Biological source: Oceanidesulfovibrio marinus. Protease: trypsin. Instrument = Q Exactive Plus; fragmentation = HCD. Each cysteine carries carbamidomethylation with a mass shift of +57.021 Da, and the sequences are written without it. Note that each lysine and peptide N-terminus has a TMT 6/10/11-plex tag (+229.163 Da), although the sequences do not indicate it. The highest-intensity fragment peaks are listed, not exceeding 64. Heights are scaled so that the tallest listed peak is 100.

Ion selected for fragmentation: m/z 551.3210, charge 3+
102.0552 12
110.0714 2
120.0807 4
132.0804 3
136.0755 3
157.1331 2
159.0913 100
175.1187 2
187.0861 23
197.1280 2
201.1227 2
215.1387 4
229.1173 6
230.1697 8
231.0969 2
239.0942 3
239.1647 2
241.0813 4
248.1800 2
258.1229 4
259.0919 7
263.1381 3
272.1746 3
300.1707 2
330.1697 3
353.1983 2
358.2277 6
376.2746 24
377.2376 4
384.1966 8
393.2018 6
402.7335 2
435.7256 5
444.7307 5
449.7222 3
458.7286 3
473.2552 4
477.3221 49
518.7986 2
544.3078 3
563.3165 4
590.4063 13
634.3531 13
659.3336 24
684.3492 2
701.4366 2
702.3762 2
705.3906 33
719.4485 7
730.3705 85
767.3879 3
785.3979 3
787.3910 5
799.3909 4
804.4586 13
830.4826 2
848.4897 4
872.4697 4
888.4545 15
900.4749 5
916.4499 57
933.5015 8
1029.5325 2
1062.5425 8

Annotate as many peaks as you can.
[(159.0913, "imm. W"), (477.3221, "y2"), (705.3906, "b4"), (376.2746, "y1"), (634.3531, "b3"), (804.4586, "b5"), (590.4063, "y3"), (102.0552, "imm. E"), (933.5015, "b6"), (230.1697, "tag ion"), (1062.5425, "b7"), (259.0919, "internal EE"), (719.4485, "y4"), (229.1173, "internal VE"), (120.0807, "imm. F"), (241.0813, "internal EE-H2O"), (258.1229, "internal WA"), (848.4897, "y5"), (563.3165, "b2"), (215.1387, "internal IT"), (377.2376, "b1"), (201.1227, "internal VE-CO"), (701.4366, "y4-H2O"), (239.1647, "y2^2"), (231.0969, "internal EE-CO"), (830.4826, "y5-H2O"), (197.1280, "internal IT-H2O")]

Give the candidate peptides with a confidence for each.
FWAAVEEITK (confidence 99%)

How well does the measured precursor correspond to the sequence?
Expected m/z 551.3202; deviation +1.5 ppm.

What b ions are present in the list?
b1, b2, b3, b4, b5, b6 and b7.

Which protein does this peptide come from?
Malate synthase G (glcB, A0ABX6NK01), residues 33 to 42.

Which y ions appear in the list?
y1, y2, y3, y4 and y5.